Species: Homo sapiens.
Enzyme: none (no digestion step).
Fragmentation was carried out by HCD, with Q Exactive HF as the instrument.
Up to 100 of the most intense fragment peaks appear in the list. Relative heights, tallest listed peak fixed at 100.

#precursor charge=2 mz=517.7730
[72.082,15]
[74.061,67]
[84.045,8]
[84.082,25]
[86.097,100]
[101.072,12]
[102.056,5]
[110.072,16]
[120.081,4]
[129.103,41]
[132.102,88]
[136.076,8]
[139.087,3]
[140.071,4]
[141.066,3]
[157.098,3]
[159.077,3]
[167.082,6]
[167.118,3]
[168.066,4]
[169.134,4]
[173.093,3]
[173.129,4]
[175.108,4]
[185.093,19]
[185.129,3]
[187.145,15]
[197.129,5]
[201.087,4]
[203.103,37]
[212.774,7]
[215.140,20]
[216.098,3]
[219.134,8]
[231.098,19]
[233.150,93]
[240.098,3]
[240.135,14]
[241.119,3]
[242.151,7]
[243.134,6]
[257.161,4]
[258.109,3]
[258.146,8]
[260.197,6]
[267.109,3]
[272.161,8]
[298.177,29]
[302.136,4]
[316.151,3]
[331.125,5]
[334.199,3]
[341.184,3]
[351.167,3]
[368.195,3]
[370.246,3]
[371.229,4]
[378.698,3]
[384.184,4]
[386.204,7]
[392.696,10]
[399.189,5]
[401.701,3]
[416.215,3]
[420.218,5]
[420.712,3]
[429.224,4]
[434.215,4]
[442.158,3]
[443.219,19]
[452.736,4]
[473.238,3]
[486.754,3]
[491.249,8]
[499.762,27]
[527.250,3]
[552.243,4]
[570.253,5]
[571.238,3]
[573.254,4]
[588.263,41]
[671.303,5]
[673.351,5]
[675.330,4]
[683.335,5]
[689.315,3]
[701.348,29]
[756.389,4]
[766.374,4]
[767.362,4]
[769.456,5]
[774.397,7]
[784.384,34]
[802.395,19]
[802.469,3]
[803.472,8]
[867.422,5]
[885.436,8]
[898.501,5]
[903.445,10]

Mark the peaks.
y(1)+ +L at 132.10; y(2)+ +T at 233.15; y(3)+ +T at 334.20; b(2)+ +KE at 258.15; b(3)+ +Q at 386.20; b(4)+ +S at 473.24; b(5)+ +D at 588.26; b(6)+ +L at 701.35; b(7)+ +T at 802.40; b(7)++ at 401.70; b(8)+ +T at 903.45; y(2)-H2O+ at 215.14; b(2)-H2O+ at 240.14; b(2)-NH3+ at 241.12; b(3)-H2O+ at 368.20; b(5)-H2O+ at 570.25; b(5)-NH3+ at 571.24; b(6)-H2O+ at 683.34; b(7)-H2O+ at 784.38; b(7)-H2O++ at 392.70; b(8)-H2O+ at 885.44; b(8)-H2O++ at 443.22; a(6)+ at 673.35; a(7)+ at 774.40; int TT-CO at 175.11; int TT-H2O at 185.09; int TT at 203.10; int QS at 216.10; int EQ-H2O at 240.10; int EQ at 258.11; int SDL at 316.15; int QSD at 331.13; imm(T) at 74.06; imm(E-H2O) at 84.05; imm(K-NH3) at 84.08; imm(L/I) at 86.10; imm(Q) at 101.07; imm(E) at 102.06

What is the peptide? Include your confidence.
KEQSDLTTL (99%)

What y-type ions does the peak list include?
y1, y2 and y3.

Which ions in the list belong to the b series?
b2, b3, b4, b5, b6, b7 and b8.

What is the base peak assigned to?
The peak at m/z 86.097 is imm(L/I): the immonium ion of leucine or isoleucine.